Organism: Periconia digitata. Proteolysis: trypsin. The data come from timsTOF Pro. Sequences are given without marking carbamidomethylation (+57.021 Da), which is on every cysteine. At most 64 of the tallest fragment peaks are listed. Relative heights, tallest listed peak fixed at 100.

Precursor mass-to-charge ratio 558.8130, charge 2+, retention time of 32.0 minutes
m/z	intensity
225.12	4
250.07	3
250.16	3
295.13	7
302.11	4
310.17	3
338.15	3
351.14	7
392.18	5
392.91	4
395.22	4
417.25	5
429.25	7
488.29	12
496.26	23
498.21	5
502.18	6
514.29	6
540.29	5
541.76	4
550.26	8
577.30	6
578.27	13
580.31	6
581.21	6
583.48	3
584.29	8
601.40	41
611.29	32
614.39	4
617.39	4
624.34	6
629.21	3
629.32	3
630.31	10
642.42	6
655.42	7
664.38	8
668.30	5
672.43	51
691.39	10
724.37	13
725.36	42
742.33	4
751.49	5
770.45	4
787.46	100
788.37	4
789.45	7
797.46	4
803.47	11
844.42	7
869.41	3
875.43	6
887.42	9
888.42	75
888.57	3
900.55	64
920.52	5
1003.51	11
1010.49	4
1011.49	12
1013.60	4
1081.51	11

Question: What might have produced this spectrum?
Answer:
- SELDALIISR (0.99)

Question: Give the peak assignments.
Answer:
498.21  b5-H2O
601.40  y5
629.32  b6
655.42  y6-NH3
672.43  y6
770.45  y7-NH3
787.46  y7
900.55  y8

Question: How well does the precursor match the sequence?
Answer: Referenced to the computed m/z of 558.8166, the error is -6.4 ppm.

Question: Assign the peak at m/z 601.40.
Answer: m/z 601.40 corresponds to y5, i.e. the last 5 residues (LIISR), charge 1+.

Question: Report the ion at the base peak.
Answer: That peak, m/z 787.46, is y7: the last 7 residues (DALIISR), charge 1+.